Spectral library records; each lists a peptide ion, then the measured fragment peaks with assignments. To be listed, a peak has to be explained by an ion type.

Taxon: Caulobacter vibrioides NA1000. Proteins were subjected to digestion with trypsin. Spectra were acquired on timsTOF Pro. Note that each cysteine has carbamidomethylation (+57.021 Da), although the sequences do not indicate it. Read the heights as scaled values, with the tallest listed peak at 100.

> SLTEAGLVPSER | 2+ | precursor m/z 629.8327
> 431.211; 22% "b4+"
> 488.245; 100% "y4+"
> 541.264; 12% "b6-H2O+"
> 587.314; 54% "y5+"
> 654.345; 31% "b7-H2O+"
> 700.392; 13% "y6+"
> 757.427; 52% "y7+"
> 828.454; 67% "y8+"
> 957.507; 26% "y9+"
> 1058.555; 16% "y10+"
How sure: 0.99

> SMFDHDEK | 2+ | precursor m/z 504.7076
> 276.155; 9% "y2+"
> 368.118; 6% "int(DHD)"
> 394.144; 5% "int(MFD)"
> 395.671; 17% "y6++"
> 461.190; 4% "y7++"
> 515.186; 7% "int(FDHD)"
> 528.235; 12% "y4+"
> 618.239; 5% "b5+"
> 643.269; 52% "y5+"
> 733.267; 26% "b6+"
> 772.324; 11% "y6-H2O+"
> 790.336; 100% "y6+"
> 1008.409; 71% "precursor+"
How sure: 0.99

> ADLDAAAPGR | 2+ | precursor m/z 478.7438
> 300.152; 6% "b3+"
> 312.170; 13% "y3-NH3+"
> 329.194; 27% "y3+"
> 383.206; 10% "y4-NH3+"
> 400.232; 47% "y4+"
> 415.183; 10% "b4+"
> 471.269; 79% "y5+"
> 539.244; 4% "b6-H2O+"
> 542.303; 51% "y6+"
> 640.305; 12% "y7-NH3+"
> 657.327; 100% "y7+"
> 770.404; 12% "y8+"
How sure: 0.99

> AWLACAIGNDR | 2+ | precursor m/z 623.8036
> 230.130; 17% "a2+"
> 258.123; 50% "b2+"
> 345.161; 14% "int(LAC)"
> 371.210; 16% "b3+"
> 387.161; 13% "y3-NH3+"
> 495.254; 33% "y9++"
> 574.291; 42% "y5+"
> 584.264; 11% "b5-H2O+"
> 602.267; 12% "b5+"
> 645.334; 55% "y6+"
> 805.365; 68% "y7+"
> 876.399; 100% "y8+"
> 989.485; 95% "y9+"
How sure: 0.99